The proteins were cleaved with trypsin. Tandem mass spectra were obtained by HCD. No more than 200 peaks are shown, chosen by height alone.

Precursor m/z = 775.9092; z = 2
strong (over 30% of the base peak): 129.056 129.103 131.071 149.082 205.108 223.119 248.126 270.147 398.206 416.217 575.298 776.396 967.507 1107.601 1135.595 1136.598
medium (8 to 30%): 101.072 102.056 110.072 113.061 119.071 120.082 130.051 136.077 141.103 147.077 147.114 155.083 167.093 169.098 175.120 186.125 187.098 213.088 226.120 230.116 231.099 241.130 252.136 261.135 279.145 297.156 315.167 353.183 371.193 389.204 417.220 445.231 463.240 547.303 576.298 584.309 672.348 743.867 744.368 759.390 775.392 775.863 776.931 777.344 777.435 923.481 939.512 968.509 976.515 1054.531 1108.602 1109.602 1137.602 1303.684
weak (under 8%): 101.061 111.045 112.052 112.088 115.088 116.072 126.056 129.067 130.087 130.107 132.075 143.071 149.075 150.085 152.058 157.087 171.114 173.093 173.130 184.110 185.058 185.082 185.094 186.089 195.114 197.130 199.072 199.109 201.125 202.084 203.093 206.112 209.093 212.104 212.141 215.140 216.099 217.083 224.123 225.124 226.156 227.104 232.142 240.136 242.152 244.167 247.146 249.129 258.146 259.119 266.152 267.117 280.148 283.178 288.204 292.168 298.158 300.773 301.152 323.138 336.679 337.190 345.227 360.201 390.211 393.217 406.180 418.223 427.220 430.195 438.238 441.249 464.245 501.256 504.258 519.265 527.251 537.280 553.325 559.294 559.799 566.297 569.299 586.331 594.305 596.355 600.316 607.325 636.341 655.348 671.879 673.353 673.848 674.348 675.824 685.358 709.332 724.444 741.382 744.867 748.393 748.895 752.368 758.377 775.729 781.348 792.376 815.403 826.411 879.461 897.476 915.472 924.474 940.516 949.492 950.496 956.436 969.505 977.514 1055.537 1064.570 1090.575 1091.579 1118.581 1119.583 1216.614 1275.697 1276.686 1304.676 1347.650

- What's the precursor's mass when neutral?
  1549.804 Da, from (m/z − 1.00728) × 2.

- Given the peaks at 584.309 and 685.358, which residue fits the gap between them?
  The spacing comes out at 101.049. That corresponds to threonine (T), residue mass 101.048.

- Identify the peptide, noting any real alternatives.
  1. RPSYAPPPTPAPATQ | 99%

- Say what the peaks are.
  101.07 imm. Q | 112.09 imm. R-NH3 | 129.07 y_1-H2O | 130.05 y_1-NH3 | 136.08 imm. Y | 147.08 y_1 | 230.12 y_2-H2O | 231.10 y_2-NH3 | 240.14 internal-APA | 248.13 y_2 | 249.13 y_2 M+1 | 252.14 internal-TPA-H2O | 266.15 internal-APP | 270.15 internal-TPA | 292.17 internal-PPP | 301.15 y_3-H2O | 337.19 internal-PAPA | 393.22 internal-PPPT | 398.21 y_4-H2O | 416.22 y_4 | 417.22 y_4 M+1 | 418.22 y_4 M+2 | 438.24 internal-PAPAT | 504.26 b_4 | 547.30 a_5 | 559.29 b_11-H2O++ | 566.30 y_6-H2O | 575.30 b_5 | 576.30 b_5 M+1 | 584.31 y_6 | 672.35 b_6 | 673.35 b_6 M+1 | 685.36 y_7 | 879.46 y_9 | 939.51 a_9 | 940.52 a_9 M+1 | 949.49 b_9-H2O | 950.50 b_9-H2O M+1 | 967.51 b_9 | 968.51 b_9 M+1 | 969.51 b_9 M+2 | 976.52 y_10 | 977.51 y_10 M+1 | 1107.60 a_11 | 1108.60 a_11 M+1 | 1109.60 a_11 M+2 | 1135.60 b_11 | 1136.60 b_11 M+1 | 1137.60 b_11 M+2 | 1275.70 a_13 | 1303.68 b_13

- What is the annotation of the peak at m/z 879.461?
  The signal at m/z 879.461 corresponds to y_9, namely the last 9 residues (PPTPAPATQ), charge 1+.